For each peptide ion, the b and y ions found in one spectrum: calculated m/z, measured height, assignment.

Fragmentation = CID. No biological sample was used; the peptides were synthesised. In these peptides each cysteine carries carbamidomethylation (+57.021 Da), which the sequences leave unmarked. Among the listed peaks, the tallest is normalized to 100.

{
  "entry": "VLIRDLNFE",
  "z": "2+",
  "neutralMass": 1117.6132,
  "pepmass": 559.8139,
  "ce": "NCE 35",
  "ions": [[213.16, 19.5, "b2"], [295.13, 65.9, "y2"], [326.24, 2.4, "b3"], [355.73, 2.4, "b6^2"], [409.17, 19.5, "y3"], [412.75, 7.3, "b7^2"], [453.74, 2.4, "y7^2"], [482.34, 26.8, "b4"], [486.29, 39.0, "b8^2"], [510.28, 9.8, "y8^2"], [522.26, 12.2, "y4"], [597.37, 4.9, "b5"], [637.28, 7.3, "y5"], [710.46, 48.8, "b6"], [793.38, 17.1, "y6"], [824.50, 100.0, "b7"], [906.47, 51.2, "y7"], [971.57, 48.8, "b8"]]
}

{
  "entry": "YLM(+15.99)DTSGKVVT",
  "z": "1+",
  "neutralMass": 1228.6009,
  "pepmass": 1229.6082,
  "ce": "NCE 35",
  "ions": [[424.19, 1.0, "b3"], [446.30, 2.0, "y4"], [503.32, 3.0, "y5"], [539.22, 2.0, "b4"], [590.35, 4.0, "y6"], [640.26, 6.0, "b5"], [691.40, 8.0, "y7"], [727.30, 4.0, "b6"], [784.32, 5.0, "b7"], [806.43, 3.0, "y8"], [912.41, 24.0, "b8"], [953.46, 4.0, "y9"], [1011.48, 79.0, "b9"], [1110.55, 100.0, "b10"]]
}

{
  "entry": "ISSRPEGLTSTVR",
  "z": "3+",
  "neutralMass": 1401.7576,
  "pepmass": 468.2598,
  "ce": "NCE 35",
  "ions": [[201.12, 9.0, "b2"], [274.19, 3.0, "y2"], [282.16, 9.0, "y5^2"], [335.68, 2.0, "b6^2"], [364.19, 2.0, "b7^2"], [375.24, 6.0, "y3"], [420.73, 14.0, "b8^2"], [431.74, 1.0, "y8^2"], [444.26, 5.0, "b4"], [462.27, 39.0, "y4"], [480.26, 2.0, "y9^2"], [514.77, 2.0, "b10^2"], [558.31, 1.0, "y10^2"], [563.31, 19.0, "y5"], [565.30, 2.0, "b11^2"], [601.83, 88.0, "y11^2"], [614.83, 1.0, "b12^2"], [645.34, 100.0, "y12^2"], [670.35, 1.0, "b6"], [727.37, 4.0, "b7"], [840.46, 5.0, "b8"]]
}

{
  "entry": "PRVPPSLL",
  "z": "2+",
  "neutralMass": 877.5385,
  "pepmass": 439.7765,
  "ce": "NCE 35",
  "ions": [[132.10, 6.0, "y1"], [225.64, 2.0, "b4^2"], [245.19, 12.0, "y2"], [254.16, 9.0, "b2"], [274.17, 2.0, "b5^2"], [317.69, 13.0, "b6^2"], [353.23, 14.0, "b3"], [374.23, 100.0, "b7^2"], [391.25, 3.0, "y7^2"], [429.27, 9.0, "y4"], [450.28, 5.0, "b4"], [526.32, 14.0, "y5"], [547.34, 2.0, "b5"], [625.39, 8.0, "y6"], [634.37, 21.0, "b6"], [747.45, 54.0, "b7"]]
}

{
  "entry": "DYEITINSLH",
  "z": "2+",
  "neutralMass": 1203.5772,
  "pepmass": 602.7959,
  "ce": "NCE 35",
  "ions": [[269.16, 2.0, "y2"], [279.10, 22.0, "b2"], [342.69, 1.0, "y6^2"], [356.19, 9.0, "y3"], [408.14, 53.0, "b3"], [463.75, 6.0, "y8^2"], [470.24, 39.0, "y4"], [521.22, 41.0, "b4"], [545.28, 5.0, "y9^2"], [583.32, 32.0, "y5"], [622.27, 17.0, "b5"], [684.37, 100.0, "y6"], [735.36, 11.0, "b6"], [797.45, 48.0, "y7"], [849.40, 5.0, "b7"], [926.49, 30.0, "y8"], [936.43, 2.0, "b8"], [1049.52, 2.0, "b9"]]
}

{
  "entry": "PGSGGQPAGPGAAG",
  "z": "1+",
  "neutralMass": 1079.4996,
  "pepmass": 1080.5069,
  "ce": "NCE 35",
  "ions": [[372.19, 4.0, "y5"], [429.21, 8.0, "y6"], [484.22, 13.0, "b6"], [581.27, 2.0, "b7"], [597.30, 100.0, "y8"], [652.30, 27.0, "b8"], [709.33, 26.0, "b9"], [725.36, 2.0, "y9"], [782.38, 3.0, "y10"], [839.40, 2.0, "y11"], [863.40, 3.0, "b11"], [926.43, 4.0, "y12"], [934.44, 37.0, "b12"], [983.45, 10.0, "y13"], [1005.47, 47.0, "b13"]]
}

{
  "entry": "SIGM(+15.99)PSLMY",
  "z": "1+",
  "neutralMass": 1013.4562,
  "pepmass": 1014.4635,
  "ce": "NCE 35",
  "ions": [[405.18, 3.0, "b4"], [426.21, 1.0, "y3"], [502.23, 7.0, "b5"], [589.27, 5.0, "b6"], [610.29, 100.0, "y5"], [702.35, 24.0, "b7"], [757.33, 9.0, "y6"], [814.35, 21.0, "y7"], [833.39, 71.0, "b8"], [927.43, 2.0, "y8"]]
}